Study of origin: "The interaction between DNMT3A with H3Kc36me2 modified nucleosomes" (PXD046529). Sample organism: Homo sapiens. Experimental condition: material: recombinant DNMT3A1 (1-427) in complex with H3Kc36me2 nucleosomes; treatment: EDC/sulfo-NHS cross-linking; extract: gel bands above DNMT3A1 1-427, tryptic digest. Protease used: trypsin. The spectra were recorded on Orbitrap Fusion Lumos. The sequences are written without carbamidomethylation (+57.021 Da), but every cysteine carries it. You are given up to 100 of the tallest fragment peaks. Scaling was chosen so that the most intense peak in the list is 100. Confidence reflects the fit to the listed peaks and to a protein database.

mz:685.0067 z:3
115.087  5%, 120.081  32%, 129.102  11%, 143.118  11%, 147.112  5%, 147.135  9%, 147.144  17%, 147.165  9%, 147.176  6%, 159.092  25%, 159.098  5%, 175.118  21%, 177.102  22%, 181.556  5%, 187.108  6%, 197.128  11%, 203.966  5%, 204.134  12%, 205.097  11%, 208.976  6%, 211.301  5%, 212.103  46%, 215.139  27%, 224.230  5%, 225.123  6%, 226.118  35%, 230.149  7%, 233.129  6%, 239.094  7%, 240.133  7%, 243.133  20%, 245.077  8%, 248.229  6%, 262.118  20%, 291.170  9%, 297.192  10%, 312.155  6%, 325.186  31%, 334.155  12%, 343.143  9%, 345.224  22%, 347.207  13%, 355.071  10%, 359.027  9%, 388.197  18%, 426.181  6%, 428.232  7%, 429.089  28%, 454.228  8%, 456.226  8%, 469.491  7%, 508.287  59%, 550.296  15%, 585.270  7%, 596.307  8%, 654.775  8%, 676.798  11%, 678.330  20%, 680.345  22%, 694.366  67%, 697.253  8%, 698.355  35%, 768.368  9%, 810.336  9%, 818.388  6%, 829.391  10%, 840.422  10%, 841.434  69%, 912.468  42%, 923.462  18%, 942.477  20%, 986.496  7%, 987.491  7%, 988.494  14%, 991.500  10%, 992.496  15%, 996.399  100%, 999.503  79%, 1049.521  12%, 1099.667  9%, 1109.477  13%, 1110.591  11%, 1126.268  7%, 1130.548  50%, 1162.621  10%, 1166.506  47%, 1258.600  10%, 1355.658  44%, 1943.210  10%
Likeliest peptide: EIMPNIPQMSAFWYAVR [99%]
PTMs: none
Calculated monoisotopic mass: 2051.9961 Da
Precursor error: +1.0 ppm
Share of listed intensity explained: 54%
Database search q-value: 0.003
Species: Escherichia coli
Observed mass: 2051.998 Da
Termini: one end was not made by the enzyme
Identified fragments: {"y(1)": 175.118, "y(3)": 345.224, "y(4)": 508.287, "y(5)": 694.366, "y(6)": 841.434, "y(7)": 912.468, "y(8)": 999.503, "y(9)": 1130.548, "y(10)": 1258.600, "y(11)": 1355.658, "y(11)(2+)": 678.330, "y(14)(2+)": 840.422, "b(2)": 243.133, "b(5)": 585.270, "b(6)": 698.355, "b(8)": 923.462, "b(2)-H2O": 225.123, "b(6)-H2O": 680.345, "a(2)": 215.139, "internal-PN": 212.103, "internal-PQ": 226.118, "internal-PNI": 325.186, "internal-FW": 334.155, "internal-MPN": 343.143, "internal-IMPN": 456.226, "internal-PNIPQ": 550.296, "imm. F": 120.081, "imm. W": 159.092}